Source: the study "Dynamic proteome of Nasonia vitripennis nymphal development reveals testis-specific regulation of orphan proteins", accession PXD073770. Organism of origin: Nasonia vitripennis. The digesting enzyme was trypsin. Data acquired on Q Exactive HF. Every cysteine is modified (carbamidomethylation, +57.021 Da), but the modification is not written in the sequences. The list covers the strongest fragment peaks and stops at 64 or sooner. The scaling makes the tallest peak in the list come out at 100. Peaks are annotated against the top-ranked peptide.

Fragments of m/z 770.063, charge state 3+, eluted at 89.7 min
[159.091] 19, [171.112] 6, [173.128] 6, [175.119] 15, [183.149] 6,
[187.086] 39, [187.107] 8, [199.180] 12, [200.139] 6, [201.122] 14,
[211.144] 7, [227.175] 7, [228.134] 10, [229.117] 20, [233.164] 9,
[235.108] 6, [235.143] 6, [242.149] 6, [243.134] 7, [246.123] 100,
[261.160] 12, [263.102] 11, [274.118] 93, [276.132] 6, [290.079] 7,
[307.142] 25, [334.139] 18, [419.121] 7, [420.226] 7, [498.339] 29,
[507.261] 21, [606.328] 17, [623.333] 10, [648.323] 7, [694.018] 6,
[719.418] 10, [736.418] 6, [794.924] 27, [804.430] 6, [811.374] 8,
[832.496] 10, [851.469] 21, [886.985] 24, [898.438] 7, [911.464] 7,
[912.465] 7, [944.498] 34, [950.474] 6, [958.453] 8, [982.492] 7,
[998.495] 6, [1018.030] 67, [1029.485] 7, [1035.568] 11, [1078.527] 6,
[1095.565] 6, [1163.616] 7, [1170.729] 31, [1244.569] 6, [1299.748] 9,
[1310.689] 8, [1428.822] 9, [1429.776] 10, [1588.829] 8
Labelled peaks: 307.142 y2 +CK | 420.226 y3 +L | 507.261 y4 +S | 606.328 y5 +V | 719.418 y6 +I | 832.496 y7 +L | 1170.729 y10 +PLK | 1428.822 y12 +EE | 1588.829 y13 +C | 794.924 y13^2 | 851.469 y14^2 +L | 886.985 y15^2 +A | 944.498 y16^2 +D | 1018.030 y17^2 +F | 274.118 b2 +SW | 246.123 a2 | 173.128 internal SL-CO | 183.149 internal PL-CO | 187.107 internal VS | 199.180 internal LI-CO | 201.122 internal SL | 211.144 internal PL | 227.175 internal LI | 235.108 internal FD-CO | 263.102 internal FD | 290.079 internal CE | 334.139 internal FDA | 419.121 internal CEE | 159.091 W immonium
Candidate: SWFDALCEEPLKLIVSLCK
Confidence in the match: high
PTMs: only the fixed ones
Theoretical neutral mass: 2307.1643 Da
Intensity explained: 66%
Bond coverage: 13 of 18
Organism: Nasonia vitripennis
Order not fixed by the main ion series: S1-W2, P10-K12, C18-K19